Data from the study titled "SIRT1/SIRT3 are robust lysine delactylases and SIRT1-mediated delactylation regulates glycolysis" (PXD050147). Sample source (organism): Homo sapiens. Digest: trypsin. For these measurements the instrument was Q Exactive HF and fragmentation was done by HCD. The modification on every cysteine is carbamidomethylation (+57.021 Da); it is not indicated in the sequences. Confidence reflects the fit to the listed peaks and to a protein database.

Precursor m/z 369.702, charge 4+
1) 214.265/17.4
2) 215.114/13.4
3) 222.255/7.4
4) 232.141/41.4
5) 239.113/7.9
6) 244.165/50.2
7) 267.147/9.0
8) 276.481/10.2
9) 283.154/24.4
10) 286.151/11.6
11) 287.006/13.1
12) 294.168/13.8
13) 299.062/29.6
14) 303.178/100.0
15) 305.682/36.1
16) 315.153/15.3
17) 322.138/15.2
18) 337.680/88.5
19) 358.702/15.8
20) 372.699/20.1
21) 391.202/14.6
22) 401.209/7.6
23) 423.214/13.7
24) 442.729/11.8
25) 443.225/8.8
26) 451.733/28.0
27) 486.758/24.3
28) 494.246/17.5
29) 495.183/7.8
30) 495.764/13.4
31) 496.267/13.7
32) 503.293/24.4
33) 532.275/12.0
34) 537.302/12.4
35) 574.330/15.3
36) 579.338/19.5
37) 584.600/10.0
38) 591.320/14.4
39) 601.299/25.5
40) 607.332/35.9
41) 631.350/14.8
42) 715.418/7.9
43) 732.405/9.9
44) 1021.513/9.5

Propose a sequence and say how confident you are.
RHEAIHTGAK[+72.0211]AGR [90%]

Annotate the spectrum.
232.141 y2 | 303.178 y3 | 503.293 y4 | 574.330 y5 | 631.350 y6 | 732.405 y7 | 294.168 b2 | 423.214 b3 | 494.246 b4 | 607.332 b5 | 372.699 b6^2+ | 451.733 b8^2+ | 215.114 y2-NH3 | 286.151 y3-NH3 | 239.113 b4-NH3^2+ | 442.729 b8-H2O^2+ | 443.225 b8-NH3^2+ | 579.338 a5

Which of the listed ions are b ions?
b2, b3, b4, b5, b6 and b8.

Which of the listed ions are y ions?
y2, y3, y4, y5, y6 and y7.

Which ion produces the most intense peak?
The peak at m/z 303.178 is the ion y3, which here means the last 3 residues (AGR), charge 1+.

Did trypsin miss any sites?
Number missed: 1, directly after R1.